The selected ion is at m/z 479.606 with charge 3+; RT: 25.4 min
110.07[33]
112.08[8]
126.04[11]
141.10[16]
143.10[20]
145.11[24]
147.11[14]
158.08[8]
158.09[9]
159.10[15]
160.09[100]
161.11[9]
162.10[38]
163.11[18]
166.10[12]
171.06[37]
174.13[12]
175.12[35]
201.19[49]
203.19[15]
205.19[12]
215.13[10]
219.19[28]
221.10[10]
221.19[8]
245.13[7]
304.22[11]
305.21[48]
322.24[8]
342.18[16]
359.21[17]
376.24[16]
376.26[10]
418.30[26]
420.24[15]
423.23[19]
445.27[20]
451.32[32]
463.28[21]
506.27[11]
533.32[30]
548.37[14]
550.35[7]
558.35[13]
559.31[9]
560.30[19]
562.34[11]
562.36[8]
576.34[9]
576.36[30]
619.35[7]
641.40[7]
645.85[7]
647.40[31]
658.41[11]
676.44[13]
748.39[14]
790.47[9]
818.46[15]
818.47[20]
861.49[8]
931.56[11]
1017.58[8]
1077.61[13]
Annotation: y1+ +R at 175.12, y3+ +PS at 359.21, y4+ +F at 506.27, y5+ +I at 619.35, y6+ +E at 748.39, y7+ +I at 861.49, y8+ +R at 1017.58, b1+ +[iTRAQ8plex]-D at 420.24, b2+ +R at 576.34, b4+ +IE at 818.47, b5+ +I at 931.56, y1-NH3+ at 158.09, y2-NH3+ at 245.13, b2-NH3+ at 559.31, a4+ at 790.47, tag ion at 305.21
Assignment: [iTRAQ8plex]-DRIEIFPSR
Conf.: 99%
Close rivals: none found
Modifications: an iTRAQ 8-plex tag on the N-terminus
Molecular formula: C57[13C]7H105N18[15N]O18
Monoisotopic mass: 1435.8090 Da
Bonds covered: 7 of 8
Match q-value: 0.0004
Protein match: V-type proton ATPase subunit D (Atp6v1d, P57746)
Position in protein: 5-13
Taxon: Mus musculus
Order not shown by the fragments: P7-S8

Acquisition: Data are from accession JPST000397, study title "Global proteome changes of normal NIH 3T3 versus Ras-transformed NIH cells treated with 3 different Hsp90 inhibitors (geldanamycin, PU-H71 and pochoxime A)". The analysed material came from Mus musculus. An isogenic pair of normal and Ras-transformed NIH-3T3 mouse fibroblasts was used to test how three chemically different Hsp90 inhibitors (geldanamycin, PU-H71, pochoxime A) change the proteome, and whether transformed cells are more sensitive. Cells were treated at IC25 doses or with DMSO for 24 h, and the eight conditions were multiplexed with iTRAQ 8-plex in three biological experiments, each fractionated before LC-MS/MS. The sample: material: cultured fibroblast cells; time: 24 h treatment; medium: DMEM with 10% fetal bovine serum; mixed in run: normal NIH-3T3 and Ras-transformed NIH-3T3 cells treated with vehicle (DMSO), geldanamycin, PU-H71 or pochoxime A. The proteins were cleaved with trypsin. Which instrument? TripleTOF 5600.